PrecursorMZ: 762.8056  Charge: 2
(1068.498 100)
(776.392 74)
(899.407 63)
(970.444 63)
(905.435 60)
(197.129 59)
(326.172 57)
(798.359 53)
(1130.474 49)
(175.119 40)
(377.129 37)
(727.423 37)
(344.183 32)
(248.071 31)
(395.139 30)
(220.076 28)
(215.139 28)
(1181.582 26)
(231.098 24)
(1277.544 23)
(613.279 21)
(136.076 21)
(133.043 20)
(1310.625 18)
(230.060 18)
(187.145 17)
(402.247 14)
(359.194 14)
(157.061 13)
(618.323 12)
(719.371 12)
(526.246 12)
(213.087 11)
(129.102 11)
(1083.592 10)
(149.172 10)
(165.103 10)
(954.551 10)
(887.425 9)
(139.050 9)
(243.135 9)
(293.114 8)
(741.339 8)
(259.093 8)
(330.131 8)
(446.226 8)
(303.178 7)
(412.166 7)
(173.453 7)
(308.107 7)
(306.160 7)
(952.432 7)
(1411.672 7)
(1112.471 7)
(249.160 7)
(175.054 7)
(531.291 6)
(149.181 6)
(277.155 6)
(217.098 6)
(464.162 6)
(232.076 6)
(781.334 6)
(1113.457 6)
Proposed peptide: C(cam)SFC(cam)ATGQSGYMR, probability 0.99
Formula: C61H93N19O21S3; Calculated mass: 1523.5956 Da; Error: +0.7 ppm; Share of listed intensity explained: 41%; Cleavages seen: 10 of 12; Protein's organism: Fusobacterium nucleatum
Fragment ions: 175.119 (y1), 306.160 (y2), 526.246 (y4), 613.279 (y5), 741.339 (y6), 798.359 (y7), 899.407 (y8), 970.444 (y9), 1130.474 (y10), 1277.544 (y11), 248.071 (b2), 395.139 (b3), 781.334 (y7-NH3), 952.432 (y9-H2O), 1112.471 (y10-H2O), 1113.457 (y10-NH3), 230.060 (b2-H2O), 377.129 (b3-H2O), 133.043 (a1), 220.076 (a2), 232.076 (C(cam)A internal), 308.107 (FC(cam) internal), 136.076 (immonium Y)
Further peaks fit a co-eluting peptide: ITEIYEGTSEVQR, 2+, precursor 762.88. Ions: 215.139 (b2), 303.178 (y2), 344.183 (b3), 402.247 (y3), 531.291 (y4), 618.323 (y5), 719.371 (y6), 776.392 (y7), 905.435 (y8), 1068.498 (y9), 1181.582 (y10), 1310.625 (y11), 1411.672 (y12)

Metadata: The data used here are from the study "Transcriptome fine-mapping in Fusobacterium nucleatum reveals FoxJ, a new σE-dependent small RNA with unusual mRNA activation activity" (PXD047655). Source organism: Fusobacterium nucleatum subsp. nucleatum ATCC 23726. Recorded for this sample: strain: ATCC 23726; material: cells; genome: NZ_CP028109.1. The proteins underwent trypsin digestion. For these measurements the instrument was Orbitrap Fusion and fragmentation was done by HCD.